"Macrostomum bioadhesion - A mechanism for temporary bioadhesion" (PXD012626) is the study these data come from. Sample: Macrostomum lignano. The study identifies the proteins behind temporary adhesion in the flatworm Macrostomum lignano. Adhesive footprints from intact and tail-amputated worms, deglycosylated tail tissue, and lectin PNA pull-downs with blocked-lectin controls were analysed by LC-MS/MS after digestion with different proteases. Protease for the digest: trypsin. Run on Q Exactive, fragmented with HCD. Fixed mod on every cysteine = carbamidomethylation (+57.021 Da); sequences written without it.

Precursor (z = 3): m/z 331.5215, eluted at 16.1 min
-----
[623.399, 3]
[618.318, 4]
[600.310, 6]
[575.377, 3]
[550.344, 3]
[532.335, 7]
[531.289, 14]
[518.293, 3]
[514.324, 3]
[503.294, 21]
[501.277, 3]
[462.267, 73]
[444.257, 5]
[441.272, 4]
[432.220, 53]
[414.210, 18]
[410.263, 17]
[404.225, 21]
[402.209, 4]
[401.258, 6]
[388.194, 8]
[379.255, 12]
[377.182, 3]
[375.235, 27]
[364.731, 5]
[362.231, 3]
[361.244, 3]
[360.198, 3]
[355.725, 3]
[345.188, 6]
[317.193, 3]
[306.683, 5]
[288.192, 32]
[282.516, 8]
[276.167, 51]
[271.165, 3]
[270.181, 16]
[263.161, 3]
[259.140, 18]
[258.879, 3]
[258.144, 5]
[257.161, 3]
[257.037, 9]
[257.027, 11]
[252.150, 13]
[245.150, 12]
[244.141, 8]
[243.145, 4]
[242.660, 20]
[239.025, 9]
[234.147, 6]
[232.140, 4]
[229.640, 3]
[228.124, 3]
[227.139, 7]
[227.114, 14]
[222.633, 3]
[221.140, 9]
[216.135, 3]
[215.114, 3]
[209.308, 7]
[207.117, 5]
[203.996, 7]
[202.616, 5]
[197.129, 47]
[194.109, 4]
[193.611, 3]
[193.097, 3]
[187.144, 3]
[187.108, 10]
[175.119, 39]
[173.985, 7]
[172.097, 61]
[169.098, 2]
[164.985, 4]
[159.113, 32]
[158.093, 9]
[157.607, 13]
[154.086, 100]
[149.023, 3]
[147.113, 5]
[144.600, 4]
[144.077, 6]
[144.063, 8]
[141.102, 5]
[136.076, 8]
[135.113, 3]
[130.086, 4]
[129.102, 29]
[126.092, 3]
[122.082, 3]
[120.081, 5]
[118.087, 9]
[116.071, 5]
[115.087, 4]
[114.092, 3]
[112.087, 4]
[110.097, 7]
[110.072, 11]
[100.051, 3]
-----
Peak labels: y1 +R = 175.12 | y2 +T = 276.17 | y3 +V = 375.24 | y4 +S = 462.27 | b2 +SR = 244.14 | b3 +T = 345.19 | b4 +S = 432.22 | b5 +V = 531.29 | b6 +S = 618.32 | y1-NH3 = 158.09 | y2-NH3 = 259.14 | y4-H2O = 444.26 | y4-H2O++ = 222.63 | b2-NH3 = 227.11 | b4-H2O = 414.21 | b6-H2O = 600.31 | a3 = 317.19 | a4 = 404.23 | a5 = 503.29 | immonium R-NH3 = 112.09
Putative peptide: SRTSVSVTR
Chance of being right: 0.99
Mods: none; Formula: C39H73N15O15; Mass error: +1.6 ppm; Intensity explained: 35%; Bond coverage: 7 of 8; Neutral mass: 991.543 Da